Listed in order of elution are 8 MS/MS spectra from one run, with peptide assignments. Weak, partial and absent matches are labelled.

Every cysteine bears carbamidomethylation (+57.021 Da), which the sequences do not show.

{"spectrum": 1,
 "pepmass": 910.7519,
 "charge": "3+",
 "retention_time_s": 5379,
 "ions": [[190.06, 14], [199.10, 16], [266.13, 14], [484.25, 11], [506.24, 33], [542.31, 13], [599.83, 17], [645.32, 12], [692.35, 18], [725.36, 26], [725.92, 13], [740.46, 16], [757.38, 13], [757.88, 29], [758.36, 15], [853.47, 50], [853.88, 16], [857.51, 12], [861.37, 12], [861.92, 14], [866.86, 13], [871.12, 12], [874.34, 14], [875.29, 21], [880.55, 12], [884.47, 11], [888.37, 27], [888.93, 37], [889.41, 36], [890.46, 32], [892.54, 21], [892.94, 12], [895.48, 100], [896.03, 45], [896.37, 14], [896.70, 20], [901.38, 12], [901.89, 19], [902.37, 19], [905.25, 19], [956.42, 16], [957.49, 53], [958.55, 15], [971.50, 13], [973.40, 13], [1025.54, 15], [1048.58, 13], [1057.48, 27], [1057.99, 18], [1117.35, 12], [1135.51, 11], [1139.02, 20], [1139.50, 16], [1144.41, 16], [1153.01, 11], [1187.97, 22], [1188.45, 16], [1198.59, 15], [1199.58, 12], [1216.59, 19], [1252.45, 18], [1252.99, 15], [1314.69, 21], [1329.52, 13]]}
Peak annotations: none
Match: unassigned

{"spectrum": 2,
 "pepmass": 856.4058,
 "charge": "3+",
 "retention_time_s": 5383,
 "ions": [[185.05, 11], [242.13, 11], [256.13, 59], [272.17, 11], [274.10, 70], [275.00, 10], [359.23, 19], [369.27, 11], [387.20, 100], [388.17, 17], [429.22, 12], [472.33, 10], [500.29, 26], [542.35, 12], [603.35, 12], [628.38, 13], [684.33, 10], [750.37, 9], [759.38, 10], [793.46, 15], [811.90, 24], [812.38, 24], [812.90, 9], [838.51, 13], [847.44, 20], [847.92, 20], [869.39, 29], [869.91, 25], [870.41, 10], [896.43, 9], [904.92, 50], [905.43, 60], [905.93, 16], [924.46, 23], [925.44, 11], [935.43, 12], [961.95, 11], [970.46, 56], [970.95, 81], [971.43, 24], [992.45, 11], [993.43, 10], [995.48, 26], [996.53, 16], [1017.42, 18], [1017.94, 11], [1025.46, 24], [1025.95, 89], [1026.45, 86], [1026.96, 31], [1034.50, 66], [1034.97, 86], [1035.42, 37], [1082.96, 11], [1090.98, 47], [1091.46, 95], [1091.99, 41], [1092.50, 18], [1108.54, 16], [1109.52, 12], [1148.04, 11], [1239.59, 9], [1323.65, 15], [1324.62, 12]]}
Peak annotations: 429.22 [y4+], 542.35 [y5+ +L], 793.46 [y7+ +NH], 924.46 [y8+ +M], 995.48 [y9+ +A], 1108.54 [y10+ +L], 1323.65 [y12+ +SQ], 811.90 [y15++ +GNQ], 869.39 [y16++ +D], 904.92 [y17++ +A], 970.46 [y18++ +M], 1034.50 [y19++ +Q], 1091.46 [y20++ +I], 1148.04 [y21++ +L], 274.10 [b3+ +DSA], 387.20 [b4+ +L], 500.29 [b5+ +I], 628.38 [b6+ +Q], 759.38 [b7+ +M], 1025.46 [y19-H2O++], 185.05 [b2-H2O+], 256.13 [b3-H2O+], 369.27 [b4-H2O+], 359.23 [a4+], 472.33 [a5+], 388.17 [b4+ isotope], 925.44 [y8+ isotope], 996.53 [y9+ isotope], 1109.52 [y10+ isotope], 1324.62 [y12+ isotope]
Match: DSALIQMADGNQSQLAMNHLN(-17.03)GQK, uncertain / DSALIQMADGNQSQLAMNHLNGQ(-17.03)K, outside chance / DSALIQMADGNQSQLAMN(-17.03)HLNGQK, outside chance
The fragments leave the site open.

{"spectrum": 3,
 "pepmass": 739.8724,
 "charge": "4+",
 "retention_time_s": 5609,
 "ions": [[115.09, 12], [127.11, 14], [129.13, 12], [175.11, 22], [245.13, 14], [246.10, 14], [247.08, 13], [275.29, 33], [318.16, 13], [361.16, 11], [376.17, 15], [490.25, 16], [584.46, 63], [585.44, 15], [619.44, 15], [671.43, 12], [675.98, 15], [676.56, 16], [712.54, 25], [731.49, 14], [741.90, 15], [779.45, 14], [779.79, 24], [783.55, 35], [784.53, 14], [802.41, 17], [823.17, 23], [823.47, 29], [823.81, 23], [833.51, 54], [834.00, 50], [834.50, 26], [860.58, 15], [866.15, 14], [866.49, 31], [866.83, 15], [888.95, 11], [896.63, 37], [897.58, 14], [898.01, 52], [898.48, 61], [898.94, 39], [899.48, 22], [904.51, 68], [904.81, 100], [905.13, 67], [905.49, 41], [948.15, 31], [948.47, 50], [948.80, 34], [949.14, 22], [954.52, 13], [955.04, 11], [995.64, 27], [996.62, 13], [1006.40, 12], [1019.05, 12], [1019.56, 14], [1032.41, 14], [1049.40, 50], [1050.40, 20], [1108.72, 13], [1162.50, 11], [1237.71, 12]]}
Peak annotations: 275.29 [y2+ +KK], 584.46 [y5+ +PPD], 712.54 [y6+ +K], 783.55 [y7+ +A], 896.63 [y8+ +L], 995.64 [y9+ +V], 1108.72 [y10+ +I], 1237.71 [y11+ +E], 619.44 [y11++], 675.98 [y12++ +I], 833.51 [y15++ +GEE], 898.48 [y16++ +E], 954.52 [y17++ +I], 1019.05 [y18++ +E], 779.79 [y21+++ +NGK], 866.49 [y23+++ +EM], 904.81 [y24+++ +D], 948.47 [y25+++ +M], 115.09 [b1+ +(+43.01)-A], 361.16 [b3+ +MD], 490.25 [b4+ +E], 1049.40 [b9+], 1162.50 [b10+ +I], 860.58 [b15++], 129.13 [y1-H2O+], 1032.41 [b9-NH3+], 585.44 [y5+ isotope], 784.53 [y7+ isotope], 897.58 [y8+ isotope], 996.62 [y9+ isotope], 1050.40 [b9+ isotope]
Match: (+43.01)-AMDEMNGKEIEGEEIEIVLAKPPDKK, uncertain

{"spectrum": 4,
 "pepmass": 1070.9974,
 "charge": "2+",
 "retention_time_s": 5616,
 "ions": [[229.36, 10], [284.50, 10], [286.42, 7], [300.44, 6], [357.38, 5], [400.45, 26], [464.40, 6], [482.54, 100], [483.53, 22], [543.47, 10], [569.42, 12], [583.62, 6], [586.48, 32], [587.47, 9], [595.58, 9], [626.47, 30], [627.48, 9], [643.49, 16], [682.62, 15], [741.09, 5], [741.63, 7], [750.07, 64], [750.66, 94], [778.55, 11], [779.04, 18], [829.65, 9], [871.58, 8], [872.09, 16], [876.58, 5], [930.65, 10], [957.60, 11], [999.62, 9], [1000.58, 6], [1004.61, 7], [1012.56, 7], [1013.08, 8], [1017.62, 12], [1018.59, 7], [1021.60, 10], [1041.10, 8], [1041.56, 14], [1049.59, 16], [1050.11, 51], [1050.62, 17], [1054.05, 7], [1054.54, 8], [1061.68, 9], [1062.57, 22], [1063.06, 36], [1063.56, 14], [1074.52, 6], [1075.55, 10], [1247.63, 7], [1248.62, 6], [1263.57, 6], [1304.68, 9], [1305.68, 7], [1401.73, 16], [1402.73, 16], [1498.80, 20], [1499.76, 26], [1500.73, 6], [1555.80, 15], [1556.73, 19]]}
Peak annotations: 284.50 [y2+ +HK], 482.54 [y4+ +PT], 595.58 [y5+ +I], 682.62 [y6+ +S], 829.65 [y7+ +F], 930.65 [y8+ +T], 1061.68 [y9+ +M], 1247.63 [y11+ +GE], 1304.68 [y12+ +G], 1401.73 [y13+ +P], 1498.80 [y14+ +P], 750.07 [y14++], 1555.80 [y15+ +G], 778.55 [y15++], 871.58 [y16++ +W], 229.36 [b2+ +(+43.01)-GQ], 286.42 [b3+ +G], 400.45 [b4+ +N], 586.48 [b5+ +W], 643.49 [b6+ +G], 464.40 [y4-H2O+], 741.09 [y14-H2O++], 569.42 [b5-NH3+], 626.47 [b6-NH3+], 876.58 [b9-H2O+], 483.53 [y4+ isotope], 587.47 [b5+ isotope], 627.48 [b6-NH3+ isotope], 1248.62 [y11+ isotope], 1305.68 [y12+ isotope], 1402.73 [y13+ isotope]
Match: (+43.01)-GQGNWGPPGGEMTFSIPTHK, favoured

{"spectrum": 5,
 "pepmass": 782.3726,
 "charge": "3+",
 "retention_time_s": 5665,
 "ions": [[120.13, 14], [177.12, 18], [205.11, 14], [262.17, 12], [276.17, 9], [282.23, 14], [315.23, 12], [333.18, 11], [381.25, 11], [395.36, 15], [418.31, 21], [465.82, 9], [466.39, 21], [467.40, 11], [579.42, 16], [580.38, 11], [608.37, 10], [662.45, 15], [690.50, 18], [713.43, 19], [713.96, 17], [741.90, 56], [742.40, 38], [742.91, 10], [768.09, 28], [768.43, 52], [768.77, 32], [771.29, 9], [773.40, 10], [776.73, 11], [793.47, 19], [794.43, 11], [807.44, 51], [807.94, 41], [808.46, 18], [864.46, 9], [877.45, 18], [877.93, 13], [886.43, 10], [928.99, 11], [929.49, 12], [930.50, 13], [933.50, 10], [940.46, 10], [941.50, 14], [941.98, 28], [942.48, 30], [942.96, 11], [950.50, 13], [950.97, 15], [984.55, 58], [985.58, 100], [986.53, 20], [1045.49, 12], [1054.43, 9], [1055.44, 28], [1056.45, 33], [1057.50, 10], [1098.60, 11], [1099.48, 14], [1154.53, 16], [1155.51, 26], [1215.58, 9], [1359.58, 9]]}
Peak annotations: 662.45 [y6+], 793.47 [y7+ +M], 930.50 [y8+ +H], 465.82 [y8++], 1045.49 [y9+ +D], 1215.58 [y11+ +GL], 608.37 [y11++], 713.43 [y13++ +PL], 741.90 [y14++ +G], 807.44 [y15++ +M], 886.43 [y16++ +R(+0.98)], 950.50 [y17++ +E], 276.17 [b3+ +MGS], 333.18 [b4+ +G], 877.93 [b17++], 768.09 [b15-H2O++], 794.43 [y7+ isotope]
Match: MGSGIER(+0.98)MGPLGLDHMASSIER, probable
Monoisotopic mass: 2344.0974 Da

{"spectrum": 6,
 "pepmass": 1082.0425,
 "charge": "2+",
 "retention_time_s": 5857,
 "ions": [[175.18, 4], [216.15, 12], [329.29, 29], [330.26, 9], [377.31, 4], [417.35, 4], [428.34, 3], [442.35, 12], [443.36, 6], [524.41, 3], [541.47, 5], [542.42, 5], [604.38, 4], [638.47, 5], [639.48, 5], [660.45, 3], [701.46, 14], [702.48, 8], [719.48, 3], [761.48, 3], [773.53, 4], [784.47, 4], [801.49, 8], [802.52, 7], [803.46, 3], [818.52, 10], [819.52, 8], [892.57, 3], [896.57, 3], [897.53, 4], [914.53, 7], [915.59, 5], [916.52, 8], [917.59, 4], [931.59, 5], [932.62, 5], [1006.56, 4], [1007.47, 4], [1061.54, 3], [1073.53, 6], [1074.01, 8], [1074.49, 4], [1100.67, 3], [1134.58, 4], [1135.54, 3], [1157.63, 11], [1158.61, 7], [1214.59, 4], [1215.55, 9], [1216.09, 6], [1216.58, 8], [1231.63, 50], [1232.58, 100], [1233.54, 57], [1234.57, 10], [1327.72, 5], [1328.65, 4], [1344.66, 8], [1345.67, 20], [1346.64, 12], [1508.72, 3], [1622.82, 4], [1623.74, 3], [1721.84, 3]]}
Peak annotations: 175.18 [y1+ +R], 417.35 [y3+ +EL], 660.45 [y5+ +QD], 761.48 [y6+ +T], 892.57 [y7+ +M], 1006.56 [y8+ +N], 1232.58 [y10+ +PQ(+0.98)], 1345.67 [y11+ +L], 1508.72 [y12+ +Y], 1622.82 [y13+ +N], 1721.84 [y14+ +V], 216.15 [b2+ +TN], 329.29 [b3+ +L], 442.35 [b4+ +I], 541.47 [b5+ +V], 818.52 [b7+ +NY], 931.59 [b8+ +L], 1157.63 [b10+ +PQ(+0.98)], 1214.59 [y10-H2O+], 1215.55 [y10-NH3+], 1327.72 [y11-H2O+], 524.41 [b5-NH3+], 638.47 [b6-NH3+], 801.49 [b7-NH3+], 914.53 [b8-NH3+], 1158.61 [b10+ isotope], 1233.54 [y10+ isotope], 1346.64 [y11+ isotope], 1623.74 [y13+ isotope]
Match: TNLIVNYLPQ(+0.98)NMTQDELR, uncertain / TNLIVNYLPQN(+0.98)MTQDELR, outside chance / TNLIVN(+0.98)YLPQNMTQDELR, outside chance
The fragments leave the site open.

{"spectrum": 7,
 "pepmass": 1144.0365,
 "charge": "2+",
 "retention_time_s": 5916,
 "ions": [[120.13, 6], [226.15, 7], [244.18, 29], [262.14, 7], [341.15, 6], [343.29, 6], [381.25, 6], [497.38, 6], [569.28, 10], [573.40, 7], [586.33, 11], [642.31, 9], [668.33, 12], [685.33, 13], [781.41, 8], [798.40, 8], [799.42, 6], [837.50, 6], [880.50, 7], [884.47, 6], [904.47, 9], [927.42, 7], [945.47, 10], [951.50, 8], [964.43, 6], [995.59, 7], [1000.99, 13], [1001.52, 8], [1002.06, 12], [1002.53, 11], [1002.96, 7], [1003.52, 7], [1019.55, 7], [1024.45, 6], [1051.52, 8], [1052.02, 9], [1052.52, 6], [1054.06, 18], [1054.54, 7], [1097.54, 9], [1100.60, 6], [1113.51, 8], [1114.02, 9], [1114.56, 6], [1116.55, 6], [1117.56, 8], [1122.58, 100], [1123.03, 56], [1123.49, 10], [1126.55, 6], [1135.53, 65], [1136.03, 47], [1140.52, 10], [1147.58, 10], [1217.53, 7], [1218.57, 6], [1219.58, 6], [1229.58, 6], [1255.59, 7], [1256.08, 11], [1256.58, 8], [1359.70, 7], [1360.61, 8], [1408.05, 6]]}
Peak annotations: 244.18 [y2+ +PK], 343.29 [y3+ +V], 573.40 [y5+ +TE], 1019.55 [y8+ +EMW], 1147.58 [y9+ +K], 1360.61 [y11+ +NV], 1054.06 [y17++], 341.15 [b2+ +(+43.01)-HC], 586.33 [b4+ +NM], 685.33 [b5+ +V], 798.40 [b6+ +L], 927.42 [b7+ +E], 1140.52 [b9+ +NV], 226.15 [y2-H2O+], 1001.52 [y8-H2O+], 1002.53 [y8-NH3+], 1229.58 [y10-NH3+], 569.28 [b4-NH3+], 668.33 [b5-NH3+], 781.41 [b6-NH3+], 1024.45 [b8-NH3+], 1122.58 [b9-H2O+], 1135.53 [prec-H2O++]
Match: (+43.01)-HCNMVLENVKEMWTEVPK, probable
Monoisotopic mass: 2286.0595 Da

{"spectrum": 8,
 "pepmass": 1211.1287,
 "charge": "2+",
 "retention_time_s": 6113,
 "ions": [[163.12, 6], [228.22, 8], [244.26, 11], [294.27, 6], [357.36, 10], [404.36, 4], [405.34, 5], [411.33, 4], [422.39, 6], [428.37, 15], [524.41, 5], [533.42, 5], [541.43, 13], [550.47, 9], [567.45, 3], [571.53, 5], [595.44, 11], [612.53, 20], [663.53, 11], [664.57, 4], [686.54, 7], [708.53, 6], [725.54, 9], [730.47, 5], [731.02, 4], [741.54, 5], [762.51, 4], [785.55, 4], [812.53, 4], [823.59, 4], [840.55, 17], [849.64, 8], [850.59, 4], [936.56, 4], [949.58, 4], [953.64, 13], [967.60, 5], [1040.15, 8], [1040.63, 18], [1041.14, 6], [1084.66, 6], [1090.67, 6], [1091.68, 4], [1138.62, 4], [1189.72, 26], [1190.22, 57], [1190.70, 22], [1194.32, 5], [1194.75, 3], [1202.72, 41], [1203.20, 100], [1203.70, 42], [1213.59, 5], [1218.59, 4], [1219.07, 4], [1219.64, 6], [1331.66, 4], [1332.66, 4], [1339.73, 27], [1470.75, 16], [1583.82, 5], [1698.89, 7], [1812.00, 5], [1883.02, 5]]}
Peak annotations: 294.27 [y2+ +FK], 422.39 [y3+ +Q], 550.47 [y4+ +Q], 663.53 [y5+ +L], 762.51 [y6+ +V], 849.64 [y7+ +S], 1090.67 [y10+ +GAL], 1040.15 [y18++], 228.22 [b2+ +(+43.01)-AI], 812.53 [b7+], 1331.66 [b11+], 730.47 [b13++ +GA], 936.56 [b17++], 404.36 [y3-H2O+], 405.34 [y3-NH3+], 533.42 [y4-NH3+], 664.57 [y5+ isotope], 850.59 [y7+ isotope], 1091.68 [y10+ isotope], 1332.66 [b11+ isotope]
Match: (+43.01)-AIDALREFNEEGALSVLQQFK, probable
Monoisotopic mass: 2420.2336 Da

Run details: Origin (species): Homo sapiens. Proteins were cut into peptides with trypsin. The spectra come from Orbitrap Fusion Lumos, and fragmentation was by HCD. Fragment masses are of low resolution, good to about 0.5 m/z.